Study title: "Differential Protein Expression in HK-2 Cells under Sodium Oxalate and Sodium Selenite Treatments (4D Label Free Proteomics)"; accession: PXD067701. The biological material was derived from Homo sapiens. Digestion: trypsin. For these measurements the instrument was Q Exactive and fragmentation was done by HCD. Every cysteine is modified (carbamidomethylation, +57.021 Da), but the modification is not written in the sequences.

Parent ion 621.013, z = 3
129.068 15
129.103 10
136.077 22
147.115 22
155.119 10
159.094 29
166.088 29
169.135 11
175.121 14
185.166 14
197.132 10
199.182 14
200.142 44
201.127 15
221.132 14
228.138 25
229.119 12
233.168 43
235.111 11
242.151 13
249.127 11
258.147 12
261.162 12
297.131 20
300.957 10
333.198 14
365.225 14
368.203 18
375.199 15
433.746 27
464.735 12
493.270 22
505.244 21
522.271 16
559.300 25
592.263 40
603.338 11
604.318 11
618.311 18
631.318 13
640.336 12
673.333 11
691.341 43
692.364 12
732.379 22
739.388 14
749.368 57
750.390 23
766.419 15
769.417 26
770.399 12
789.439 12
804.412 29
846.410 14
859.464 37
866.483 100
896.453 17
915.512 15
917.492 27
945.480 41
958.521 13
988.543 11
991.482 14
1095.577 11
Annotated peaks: 147.115 (y1+), 333.198 (y2+), 559.300 (y4+), 769.417 (y6+), 866.483 (y7+), 433.746 (y7++), 522.271 (b5+), 896.453 (b8+), 129.103 (y1-H2O+), 1095.577 (y9-NH3+), 505.244 (b5-NH3+), 603.338 (b6-H2O+), 604.318 (b6-NH3+), 732.379 (b7-NH3+), 159.094 (imm W)
Peptide: QQPPAVQFVPPLPEWK [probable, 90%]
Modified residues: none
Elemental formula: C90H133N21O22
Matched intensity: 28%
Cleavages seen: 7 of 15
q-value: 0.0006
From protein: Lysine-specific histone demethylase 1A (KDM1A, O60341)
Location: 632-647
Taxon: Homo sapiens
Precursor neutral mass: 1860.017 Da
Residues whose order the peaks leave open: Q1-A5, V6-F8, P11-L12, P13-E14